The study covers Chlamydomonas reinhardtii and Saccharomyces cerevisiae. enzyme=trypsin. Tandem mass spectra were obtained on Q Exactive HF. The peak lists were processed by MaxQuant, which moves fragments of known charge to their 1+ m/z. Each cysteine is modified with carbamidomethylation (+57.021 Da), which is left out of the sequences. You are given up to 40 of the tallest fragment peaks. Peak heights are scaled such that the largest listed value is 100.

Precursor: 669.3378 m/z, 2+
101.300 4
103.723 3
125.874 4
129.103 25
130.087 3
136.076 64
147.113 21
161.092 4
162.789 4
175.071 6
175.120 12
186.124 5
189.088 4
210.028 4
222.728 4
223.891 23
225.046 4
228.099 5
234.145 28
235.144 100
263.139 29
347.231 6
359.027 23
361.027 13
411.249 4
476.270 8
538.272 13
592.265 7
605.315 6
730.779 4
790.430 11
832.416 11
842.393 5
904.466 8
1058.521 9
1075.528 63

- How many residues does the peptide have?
  12 residues long.

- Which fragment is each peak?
  a2 (235.14); imm Y (136.08); y10 (1075.53); b2 (263.14); y2 (234.15); y1-H2O (129.10); y1 (147.11); y10^2 (538.27); y7 (790.43); y10-NH3 (1058.52); y4 (476.27); y8 (904.47); y3 (347.23); y5 (605.32); GK internal (186.12); y1-NH3 (130.09)

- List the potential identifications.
  YVGNNGKEEISK
How sure: very high

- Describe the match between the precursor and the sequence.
  Theoretical m/z = 669.3384, thus error = -0.9 ppm.

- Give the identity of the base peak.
  The ion a2 accounts for m/z 235.144: the first 2 residues (YV), charge 1+, minus CO.

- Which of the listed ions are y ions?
  y1, y2, y3, y4, y5, y7, y8 and y10.